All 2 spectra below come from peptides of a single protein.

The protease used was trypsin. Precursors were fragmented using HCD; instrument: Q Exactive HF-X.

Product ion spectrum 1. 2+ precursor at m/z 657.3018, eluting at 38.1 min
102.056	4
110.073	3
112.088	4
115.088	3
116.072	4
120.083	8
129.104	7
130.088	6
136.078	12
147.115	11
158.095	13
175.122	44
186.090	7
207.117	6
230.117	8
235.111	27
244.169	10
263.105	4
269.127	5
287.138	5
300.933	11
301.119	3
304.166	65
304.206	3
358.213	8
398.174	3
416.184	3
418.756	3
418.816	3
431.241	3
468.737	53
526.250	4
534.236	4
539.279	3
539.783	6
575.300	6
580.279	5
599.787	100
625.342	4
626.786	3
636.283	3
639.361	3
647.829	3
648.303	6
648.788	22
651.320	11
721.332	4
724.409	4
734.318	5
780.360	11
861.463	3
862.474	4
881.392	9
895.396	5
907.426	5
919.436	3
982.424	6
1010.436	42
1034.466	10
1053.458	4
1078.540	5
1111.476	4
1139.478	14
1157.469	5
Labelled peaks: 175.122: y1, 304.166: y2, 580.279: y4, 651.320: y5, 780.360: y6, 468.737: y7(2+), 526.250: y8(2+), 599.787: y9(2+), 263.105: b2, 534.236: b4, 734.318: b6, 881.392: b7, 1010.436: b8, 1139.478: b9, 158.095: y1-17, 287.138: y2-17, 416.184: y3-17, 919.436: y7-17, 1034.466: y8-17, 235.111: a2, 1111.476: a9, 648.788: p-17(2+), 102.056: immonium E, 112.088: immonium R-17, 120.083: immonium F
Call: DFDREAFEER, probability 99%

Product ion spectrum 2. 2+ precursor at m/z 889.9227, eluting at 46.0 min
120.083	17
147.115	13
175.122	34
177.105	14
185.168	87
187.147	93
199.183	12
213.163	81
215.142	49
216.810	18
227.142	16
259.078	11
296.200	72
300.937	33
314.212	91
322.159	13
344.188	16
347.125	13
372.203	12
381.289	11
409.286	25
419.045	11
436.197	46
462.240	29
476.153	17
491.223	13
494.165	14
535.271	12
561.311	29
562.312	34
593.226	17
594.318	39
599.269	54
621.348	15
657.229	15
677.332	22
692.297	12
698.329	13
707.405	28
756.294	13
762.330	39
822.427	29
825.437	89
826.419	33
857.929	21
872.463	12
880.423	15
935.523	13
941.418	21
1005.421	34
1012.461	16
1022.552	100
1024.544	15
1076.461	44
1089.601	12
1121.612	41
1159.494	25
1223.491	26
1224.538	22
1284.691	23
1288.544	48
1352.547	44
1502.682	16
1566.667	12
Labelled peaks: 175.122: y1, 322.159: y2, 436.197: y3, 599.269: y4, 762.330: y5, 1005.421: y7, 1076.461: y8, 1223.491: y9, 1352.547: y10, 1566.667: y12, 213.163: b2, 314.212: b3, 372.203: y3-64, 535.271: y4-64, 941.418: y7-64, 1012.461: y8-64, 1159.494: y9-64, 1288.544: y10-64, 1502.682: y12-64, 296.200: b3-18, 409.286: b4-18, 185.168: a2, 344.188: internal TIE, 491.223: internal TIEM[+15.9949]
Call: VITIEM[+15.9949]ADQYYNM[+15.9949]R, probability 99%

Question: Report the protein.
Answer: Peptidase T (pepT, A0A1D2LGF3, Brochothrix thermosphacta).

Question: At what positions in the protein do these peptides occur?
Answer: DFDREAFEER (282-291), VITIEMADQYYNMR (310-323).

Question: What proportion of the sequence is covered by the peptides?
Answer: The covered part amounts to 24 of 406 residues (6%).